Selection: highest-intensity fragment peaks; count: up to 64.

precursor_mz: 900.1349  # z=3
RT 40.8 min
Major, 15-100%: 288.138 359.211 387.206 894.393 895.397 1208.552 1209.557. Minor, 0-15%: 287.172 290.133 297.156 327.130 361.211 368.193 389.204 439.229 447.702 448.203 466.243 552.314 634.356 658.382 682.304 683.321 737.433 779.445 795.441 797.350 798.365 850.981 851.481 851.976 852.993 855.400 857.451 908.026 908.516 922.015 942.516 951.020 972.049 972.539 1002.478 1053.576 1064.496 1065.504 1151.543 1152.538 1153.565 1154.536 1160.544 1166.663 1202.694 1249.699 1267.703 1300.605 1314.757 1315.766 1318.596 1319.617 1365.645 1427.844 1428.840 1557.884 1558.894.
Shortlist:
  (pyro)-QLGGSGFKVPVLTLGTGTFGGQGDFFK | 90%
PTMs: cyclisation to pyroglutamate on the N-terminus
Elemental formula: C126H188N30O36
Monoisotopic mass: 2697.3803 Da
Mass error: +1.0 ppm
Explained intensity: 13%
Bond coverage: 9 of 26
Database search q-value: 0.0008
Measured neutral mass: 2697.383 Da
Order not fixed by the main ion series: Q1-V9, P10-V11, G15-T16, G17-T18, G21-K27
Fragment assignments:
855.400 → y8
857.451 → b9
1053.576 → b11
1318.596 → y13
951.020 → b20(2+)
1002.478 → y9
1160.544 → y11
798.365 → y7
634.356 → b13(2+)
1300.605 → y13-H2O
1249.699 → b13-H2O
942.516 → b20-NH3(2+)
1166.663 → b12
1267.703 → b13
Apparently also in the isolation window: VGMVPAGAAALIAAGHTVLIETNAGVGSGIPDSEYQR, charge 4, m/z 898.97; its peaks: b3 288.138, b4 387.206, y3 466.243, y7 894.393, y9 1064.496, y11 1208.552

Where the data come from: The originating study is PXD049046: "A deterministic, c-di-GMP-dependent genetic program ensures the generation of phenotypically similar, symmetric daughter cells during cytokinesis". Source species: Myxococcus xanthus. Experimental condition: material: cells; treatment: biotin 100 µM and cephalexin 35 µg/ml; time: 4 h; medium: 1% CTT liquid medium; extract: streptavidin enrichment of biotinylated proteins, on-bead tryptic digest. The peptides result from digestion with trypsin. Instrument used: Orbitrap Exploris 480. Fragmentation used: HCD.